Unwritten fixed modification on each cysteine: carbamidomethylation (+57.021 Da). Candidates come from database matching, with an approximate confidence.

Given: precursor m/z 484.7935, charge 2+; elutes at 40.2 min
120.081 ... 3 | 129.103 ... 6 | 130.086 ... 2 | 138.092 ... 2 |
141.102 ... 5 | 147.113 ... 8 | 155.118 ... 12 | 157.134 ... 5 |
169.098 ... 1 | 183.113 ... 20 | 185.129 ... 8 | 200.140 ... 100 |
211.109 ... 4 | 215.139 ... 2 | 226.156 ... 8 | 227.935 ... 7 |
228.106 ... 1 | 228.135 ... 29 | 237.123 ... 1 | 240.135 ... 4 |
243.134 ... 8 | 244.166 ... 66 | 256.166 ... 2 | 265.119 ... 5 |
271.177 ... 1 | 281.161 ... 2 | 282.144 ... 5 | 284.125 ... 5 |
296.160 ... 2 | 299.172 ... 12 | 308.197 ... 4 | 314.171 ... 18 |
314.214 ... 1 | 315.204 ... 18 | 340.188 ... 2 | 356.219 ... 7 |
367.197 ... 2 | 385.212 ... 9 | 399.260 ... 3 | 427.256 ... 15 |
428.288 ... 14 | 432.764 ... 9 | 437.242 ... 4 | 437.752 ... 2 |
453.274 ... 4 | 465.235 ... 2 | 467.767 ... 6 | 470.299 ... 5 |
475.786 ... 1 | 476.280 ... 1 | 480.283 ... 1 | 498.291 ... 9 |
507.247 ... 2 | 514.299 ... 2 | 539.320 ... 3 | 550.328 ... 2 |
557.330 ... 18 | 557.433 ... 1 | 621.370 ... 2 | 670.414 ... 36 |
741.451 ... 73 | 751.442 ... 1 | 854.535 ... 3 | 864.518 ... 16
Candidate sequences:
- NLALELAPK | 99%
Mods: none; Chemical formula: C44H77N11O13; Precursor error: +2.3 ppm; Backbone bonds with an ion: 8 of 8
Identified fragments: 129.103 is y1-H2O | 130.086 is y1-NH3 | 141.102 is int AP-CO | 147.113 is y1 | 157.134 is int LA-CO | 169.098 is int AP | 185.129 is int LA | 200.140 is a2 | 211.109 is b2-NH3 | 215.139 is int LE-CO | 226.156 is y2-H2O | 228.135 is b2 | 243.134 is int LE | 244.166 is y2 | 271.177 is a3 | 281.161 is b3-H2O | 282.144 is b3-NH3 | 296.160 is int ALE-H2O | 299.172 is b3 | 314.171 is int ALE | 315.204 is y3 | 356.219 is int LEL | 427.256 is int LALE | 428.288 is y4 | 475.786 is parent-H2O++ | 476.280 is parent-NH3++ | 539.320 is y5-H2O | 557.330 is y5 | 670.414 is y6 | 741.451 is y7 | 854.535 is y8

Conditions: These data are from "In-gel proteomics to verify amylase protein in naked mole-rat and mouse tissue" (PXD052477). Species in the dataset: Mus musculus and Heterocephalus glaber. Sample conditions: extract: in-gel tryptic digest. Protease for the digest: trypsin. Measured on Orbitrap Exploris 480 (HCD).